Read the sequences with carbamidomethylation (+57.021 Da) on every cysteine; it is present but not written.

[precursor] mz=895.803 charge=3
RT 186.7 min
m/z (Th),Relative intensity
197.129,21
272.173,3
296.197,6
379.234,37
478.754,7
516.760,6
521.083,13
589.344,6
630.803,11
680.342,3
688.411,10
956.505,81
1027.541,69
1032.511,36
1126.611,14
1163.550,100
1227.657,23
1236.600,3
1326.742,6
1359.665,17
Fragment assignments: [(956.505, "y8"), (478.754, "y8^2"), (1027.541, "y9"), (1126.611, "y10"), (1227.657, "y11"), (1326.742, "y12"), (589.344, "b6"), (688.411, "b7"), (1032.511, "b10"), (516.760, "b10^2"), (1163.550, "b11"), (630.803, "b12^2"), (1359.665, "b13"), (680.342, "b13^2"), (197.129, "PV internal"), (296.197, "PVV internal")]
Ranked matches:
- HGPLALVDNDMPVVTVAPNNELLEK (prob. 0.90)
Modifications: none
Matched intensity: 88%
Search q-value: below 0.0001
From protein: Glutamine--fructose-6-phosphate aminotransferase [isomerizing] (glmS, Q88BX8)
Residues: 507-531
Taxon: Pseudomonas putida

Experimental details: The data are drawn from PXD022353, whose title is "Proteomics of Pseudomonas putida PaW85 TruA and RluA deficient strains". Taxon: Pseudomonas putida KT2440. Sample conditions: strain: PaW85 (KT2440 isogenic); material: whole cells; genotype: truA deletion; medium: M9 glucose + casamino acids; time: mid-log phase. For digestion, trypsin was used. Data acquired on LTQ Orbitrap XL.